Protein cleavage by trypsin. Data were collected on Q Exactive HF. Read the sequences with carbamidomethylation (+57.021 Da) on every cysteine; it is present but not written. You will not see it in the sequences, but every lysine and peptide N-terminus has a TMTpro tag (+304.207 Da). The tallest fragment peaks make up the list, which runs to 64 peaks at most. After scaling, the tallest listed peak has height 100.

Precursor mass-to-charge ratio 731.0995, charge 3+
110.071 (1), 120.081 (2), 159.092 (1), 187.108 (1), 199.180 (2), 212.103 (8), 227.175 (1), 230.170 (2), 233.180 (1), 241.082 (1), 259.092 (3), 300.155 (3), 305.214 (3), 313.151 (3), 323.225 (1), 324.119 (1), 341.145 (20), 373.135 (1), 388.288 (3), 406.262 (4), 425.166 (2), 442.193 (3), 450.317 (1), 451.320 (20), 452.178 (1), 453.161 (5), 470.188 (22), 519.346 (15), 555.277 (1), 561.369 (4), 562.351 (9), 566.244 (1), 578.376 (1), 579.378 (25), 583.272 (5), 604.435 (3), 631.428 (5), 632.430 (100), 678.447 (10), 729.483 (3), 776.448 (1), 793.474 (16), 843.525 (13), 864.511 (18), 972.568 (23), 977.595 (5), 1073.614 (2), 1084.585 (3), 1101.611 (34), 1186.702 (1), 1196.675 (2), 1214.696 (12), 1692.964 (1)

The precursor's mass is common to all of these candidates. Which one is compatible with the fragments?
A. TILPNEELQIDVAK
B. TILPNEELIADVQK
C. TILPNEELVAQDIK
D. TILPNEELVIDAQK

(B)

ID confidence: 0.99
Peak identities:
y1	451.320
y2	579.378
y3	678.447
y4	793.474
y5	864.511
y6	977.595
b1	406.262
b2	519.346
b3	632.430
b4	729.483
b5	843.525
b6	972.568
b7	1101.611
b8	1214.696
y2-H2O	561.369
y2-NH3	562.351
y4-NH3	776.448
b7-NH3	1084.585
b8-H2O	1196.675
a3	604.435
a7	1073.614
a8	1186.702
int. IL-CO	199.180
int. PN	212.103
int. IL	227.175
int. EE-H2O	241.082
int. EE	259.092
int. IAD	300.155
int. PNE	341.145
int. NEE	373.135
int. PNEE	470.188
int. PNEEL	583.272
cleaved tag	305.214